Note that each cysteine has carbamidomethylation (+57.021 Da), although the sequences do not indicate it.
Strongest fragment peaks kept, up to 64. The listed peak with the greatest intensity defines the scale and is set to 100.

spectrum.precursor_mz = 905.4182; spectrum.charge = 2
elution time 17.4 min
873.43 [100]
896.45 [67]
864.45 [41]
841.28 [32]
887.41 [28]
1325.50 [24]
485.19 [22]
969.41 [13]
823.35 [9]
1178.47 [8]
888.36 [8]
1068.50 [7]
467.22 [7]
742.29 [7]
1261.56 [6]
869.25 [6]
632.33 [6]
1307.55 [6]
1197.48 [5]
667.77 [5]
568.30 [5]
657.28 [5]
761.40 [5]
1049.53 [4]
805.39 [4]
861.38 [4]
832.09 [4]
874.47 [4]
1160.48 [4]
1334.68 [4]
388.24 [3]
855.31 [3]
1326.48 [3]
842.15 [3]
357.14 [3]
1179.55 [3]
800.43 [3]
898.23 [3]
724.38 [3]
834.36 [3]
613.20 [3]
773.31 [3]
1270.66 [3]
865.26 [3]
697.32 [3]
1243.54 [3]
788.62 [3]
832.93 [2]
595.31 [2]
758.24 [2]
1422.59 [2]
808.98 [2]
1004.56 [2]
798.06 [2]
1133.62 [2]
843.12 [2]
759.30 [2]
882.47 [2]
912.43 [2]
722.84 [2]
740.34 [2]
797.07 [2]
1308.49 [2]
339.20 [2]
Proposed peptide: EAFQHEVAHEM[Oxidation]PPGSK
Confidence: almost certain, 99%
Chemical formula: C78H116N22O26S
Error: +3.7 ppm
Share of listed intensity explained: 49%
Marked peaks:
896.45,p-H2O 2+
841.28,b7
1325.50,b11
485.19,y5
969.41,y9
823.35,b7-H2O
1178.47,b10
1068.50,y10
467.22,y5-H2O
742.29,b6
632.33,y6
1307.55,b11-H2O
1197.48,y11
667.77,y12 2+
761.40,y7
1049.53,b9
805.39,y14 2+
1160.48,b10-H2O
1334.68,y12
388.24,y4
1326.48,b11 isotope
842.15,b7 isotope
724.38,b6-H2O
613.20,b5
595.31,b5-H2O
1422.59,b12
912.43,b8

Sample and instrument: The sample: run type: standard; material: synthetic tryptic peptide pool. Acquisition details: instrument Orbitrap Fusion ETD, fragmentation CID. The fragment scans are low resolution (about ±0.5 m/z). Origin: chemical peptide synthesis.